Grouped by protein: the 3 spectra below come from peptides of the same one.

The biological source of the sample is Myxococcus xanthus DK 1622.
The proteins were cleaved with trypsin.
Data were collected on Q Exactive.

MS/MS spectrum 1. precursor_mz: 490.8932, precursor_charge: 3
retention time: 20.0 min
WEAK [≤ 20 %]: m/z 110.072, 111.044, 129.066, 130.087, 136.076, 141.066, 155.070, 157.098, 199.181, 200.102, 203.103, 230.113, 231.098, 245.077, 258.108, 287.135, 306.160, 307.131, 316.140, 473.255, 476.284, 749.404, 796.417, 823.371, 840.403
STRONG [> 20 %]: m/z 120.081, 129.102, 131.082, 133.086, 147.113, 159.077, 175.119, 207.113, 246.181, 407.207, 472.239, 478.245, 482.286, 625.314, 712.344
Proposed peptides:
#1 SAQENTQSFATMR | secure
Ions assigned: 175.119 y1 | 306.160 y2 | 407.207 y3 | 478.245 y4 | 625.314 y5 | 712.344 y6 | 840.403 y7 | 159.077 b2 | 287.135 b3 | 823.371 y7-NH3 | 141.066 b2-H2O | 131.082 a2 | 200.102 int. AQ | 230.113 int. TQ | 258.108 int. QE | 120.081 immonium F

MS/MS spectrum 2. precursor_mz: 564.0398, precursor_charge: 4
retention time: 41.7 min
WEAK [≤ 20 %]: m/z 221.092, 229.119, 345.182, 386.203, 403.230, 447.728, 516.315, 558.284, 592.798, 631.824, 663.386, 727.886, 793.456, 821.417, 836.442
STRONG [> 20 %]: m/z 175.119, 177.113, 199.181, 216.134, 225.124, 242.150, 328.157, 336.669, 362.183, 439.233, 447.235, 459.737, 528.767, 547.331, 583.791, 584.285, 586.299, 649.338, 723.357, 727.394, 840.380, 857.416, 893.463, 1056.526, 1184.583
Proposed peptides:
#1 SKLDNNQGVLQYGLHFTYR | secure
Ions assigned: 175.119 y1 | 439.233 y3 | 586.299 y4 | 723.357 y5 | 362.183 y5++ | 836.442 y6 | 893.463 y7 | 447.235 y7++ | 1056.526 y8 | 528.767 y8++ | 1184.583 y9 | 592.798 y9++ | 649.338 y10++ | 216.134 b2 | 558.284 b5 | 336.669 b6++ | 857.416 b8 | 583.791 y9-H2O++ | 584.285 y9-NH3++ | 328.157 b6-NH3++ | 840.380 b8-NH3 | 221.092 int. YG | 229.119 int. LD | 242.150 int. LQ

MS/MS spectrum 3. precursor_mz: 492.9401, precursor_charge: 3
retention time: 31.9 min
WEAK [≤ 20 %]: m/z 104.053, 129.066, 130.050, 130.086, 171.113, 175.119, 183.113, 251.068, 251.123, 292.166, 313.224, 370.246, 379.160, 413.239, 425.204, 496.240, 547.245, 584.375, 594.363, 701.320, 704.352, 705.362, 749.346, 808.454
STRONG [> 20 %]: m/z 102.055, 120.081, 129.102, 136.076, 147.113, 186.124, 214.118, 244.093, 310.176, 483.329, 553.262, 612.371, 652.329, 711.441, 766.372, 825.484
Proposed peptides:
#1 KALGLEVNVGADYK | secure
Ions assigned: 147.113 y1 | 310.176 y2 | 425.204 y3 | 496.240 y4 | 553.262 y5 | 652.329 y6 | 766.372 y7 | 313.224 b3 | 370.246 b4 | 483.329 b5 | 612.371 b6 | 711.441 b7 | 825.484 b8 | 129.102 y1-H2O | 130.086 y1-NH3 | 292.166 y2-H2O | 749.346 y7-NH3 | 183.113 b2-NH3 | 594.363 b6-H2O | 808.454 b8-NH3 | 584.375 a6 | 129.066 int. GA | 171.113 int. LG | 186.124 int. VN-CO | 214.118 int. VN | 244.093 int. GAD | 413.239 int. LGLE | 102.055 immonium E | 136.076 immonium Y

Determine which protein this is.
TIGR04551 family protein (MXAN_5931, Q1CZV5).

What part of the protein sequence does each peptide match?
SAQENTQSFATMR (205-217), SKLDNNQGVLQYGLHFTYR (386-404), KALGLEVNVGADYK (613-626).

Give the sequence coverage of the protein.
The protein has 671 residues and they cover 46 of them (7%).